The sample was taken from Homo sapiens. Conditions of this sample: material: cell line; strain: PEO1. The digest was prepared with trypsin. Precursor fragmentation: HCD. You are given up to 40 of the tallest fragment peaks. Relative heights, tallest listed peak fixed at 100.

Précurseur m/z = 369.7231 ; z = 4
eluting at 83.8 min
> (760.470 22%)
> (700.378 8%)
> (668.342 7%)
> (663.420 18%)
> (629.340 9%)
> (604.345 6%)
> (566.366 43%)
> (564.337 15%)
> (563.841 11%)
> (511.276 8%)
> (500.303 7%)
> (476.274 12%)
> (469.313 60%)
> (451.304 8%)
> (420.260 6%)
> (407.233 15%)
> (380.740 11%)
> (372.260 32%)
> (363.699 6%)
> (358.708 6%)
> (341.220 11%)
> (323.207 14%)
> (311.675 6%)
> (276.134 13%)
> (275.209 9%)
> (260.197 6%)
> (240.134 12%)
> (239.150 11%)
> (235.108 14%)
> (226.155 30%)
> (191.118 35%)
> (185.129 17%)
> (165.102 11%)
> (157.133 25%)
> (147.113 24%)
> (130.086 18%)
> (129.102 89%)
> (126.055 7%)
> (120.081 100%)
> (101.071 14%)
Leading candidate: LAFQQKPPPPPKK (confidence 99%)
Chemical formula: C71H114N18O16 | Calculated monoisotopic mass: 1474.8660 Da | Explained intensity: 77% | Bond coverage: 8 of 12 | Measured neutral mass: 1474.863 Da | Residues whose order the peaks leave open: L1-A2, F3-K6
Assigned peaks:
101.071 → imm Q
120.081 → imm F
129.102 → y1-H2O
130.086 → y1-NH3
147.113 → y1
157.133 → a2
185.129 → b2
226.155 → internal KP
275.209 → y2
276.134 → internal FQ
323.207 → internal KPP
358.708 → b6++
372.260 → y3
380.740 → y7++
407.233 → b7++
420.260 → internal KPPP
451.304 → y4-H2O
469.313 → y4
500.303 → y9-NH3++
564.337 → y10-NH3++
566.366 → y5
663.420 → y6
760.470 → y7